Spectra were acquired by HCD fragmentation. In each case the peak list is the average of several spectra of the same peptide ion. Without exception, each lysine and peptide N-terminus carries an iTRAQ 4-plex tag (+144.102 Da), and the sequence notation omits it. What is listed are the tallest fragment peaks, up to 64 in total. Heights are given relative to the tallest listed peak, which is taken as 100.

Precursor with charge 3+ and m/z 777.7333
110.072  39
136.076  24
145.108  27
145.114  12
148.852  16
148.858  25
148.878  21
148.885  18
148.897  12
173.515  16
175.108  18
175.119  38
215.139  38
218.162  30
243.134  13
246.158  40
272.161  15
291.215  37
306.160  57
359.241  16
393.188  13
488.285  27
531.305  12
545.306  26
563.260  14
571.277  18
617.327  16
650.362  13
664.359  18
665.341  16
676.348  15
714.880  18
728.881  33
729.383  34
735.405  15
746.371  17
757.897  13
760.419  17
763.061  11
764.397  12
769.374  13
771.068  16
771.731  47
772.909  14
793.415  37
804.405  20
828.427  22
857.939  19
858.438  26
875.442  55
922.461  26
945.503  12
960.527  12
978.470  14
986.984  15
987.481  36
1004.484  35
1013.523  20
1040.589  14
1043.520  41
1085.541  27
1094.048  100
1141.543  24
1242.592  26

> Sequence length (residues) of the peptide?
The peptide has 17 residues.

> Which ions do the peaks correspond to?
175.12,y1 +R
306.16,y2 +M
563.26,y4 +QE
676.35,y5 +I
804.41,y6 +Q
875.44,y7 +A
1004.48,y8 +E
1141.54,y9 +H
571.28,y9++
1242.59,y10 +T
757.90,y11++ +K
793.42,y12++ +A
857.94,y13++ +E
922.46,y14++ +E
986.98,y15++ +E
1043.52,y16++ +L
246.16,b1 +T
359.24,b2 +L
488.29,b3 +E
617.33,b4 +E
746.37,b5 +E
545.31,b7++ +AK
664.36,b9++ +TH
728.88,b10++ +E
764.40,b11++ +A
828.43,b12++ +Q
1013.52,b15++ +IQE
978.47,y15-NH3++
218.16,a1
771.73,parent-H2O+++
215.14,internal-LE-CO
243.13,internal-LE
110.07,Imm-H
145.11,intact tag
729.38,b10++ isotope
858.44,y13++ isotope
987.48,y15++ isotope

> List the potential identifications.
TLEEEAKTHEAQIQEMR
Chance of being right: 0.99

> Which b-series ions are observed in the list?
b1, b2, b3, b4, b5, b7, b9, b10, b11, b12 and b15.

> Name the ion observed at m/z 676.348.
It is y5 at m/z 676.348: the last 5 residues (IQEMR), charge 1+.

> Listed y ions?
y1, y2, y4, y5, y6, y7, y8, y9, y10, y11, y12, y13, y14, y15 and y16.